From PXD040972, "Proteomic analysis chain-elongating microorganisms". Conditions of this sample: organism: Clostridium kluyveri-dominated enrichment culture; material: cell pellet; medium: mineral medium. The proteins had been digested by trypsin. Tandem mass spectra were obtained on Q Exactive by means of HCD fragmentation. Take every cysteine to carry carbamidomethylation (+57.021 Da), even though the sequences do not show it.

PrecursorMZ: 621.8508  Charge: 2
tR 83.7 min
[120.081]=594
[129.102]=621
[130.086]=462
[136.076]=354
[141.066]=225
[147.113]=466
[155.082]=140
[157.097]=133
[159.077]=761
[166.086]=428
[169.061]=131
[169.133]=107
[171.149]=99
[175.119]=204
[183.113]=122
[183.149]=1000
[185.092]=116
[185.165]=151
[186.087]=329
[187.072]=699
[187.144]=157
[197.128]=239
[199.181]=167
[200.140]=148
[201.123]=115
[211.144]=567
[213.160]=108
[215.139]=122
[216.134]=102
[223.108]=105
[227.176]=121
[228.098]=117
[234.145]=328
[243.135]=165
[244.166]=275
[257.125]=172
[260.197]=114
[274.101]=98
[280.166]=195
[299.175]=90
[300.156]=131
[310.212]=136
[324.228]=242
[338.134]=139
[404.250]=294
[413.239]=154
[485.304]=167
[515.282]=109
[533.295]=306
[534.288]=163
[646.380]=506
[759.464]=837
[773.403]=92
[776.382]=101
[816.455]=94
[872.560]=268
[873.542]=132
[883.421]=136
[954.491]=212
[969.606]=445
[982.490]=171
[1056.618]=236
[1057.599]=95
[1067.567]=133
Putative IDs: {"DASPILIEGLSK": 0.99}
Theoretical neutral mass: 1241.6867 Da
Share of listed intensity explained: 46%
Backbone bonds with an ion: 9 of 11
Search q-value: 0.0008
Peak identities: 129.102 = y1-H2O; 130.086 = y1-NH3; 147.113 = y1; 159.077 = a2; 169.061 = b2-H2O; 187.072 = b2; 216.134 = y2-H2O; 234.145 = y2; 274.101 = b3; 300.156 = int IEG; 324.228 = int PIL; 404.250 = y4; 413.239 = int LIEG; 485.304 = y9^2+; 515.282 = y5-H2O; 533.295 = y5; 646.380 = y6; 759.464 = y7; 872.560 = y8; 969.606 = y9; 1056.618 = y10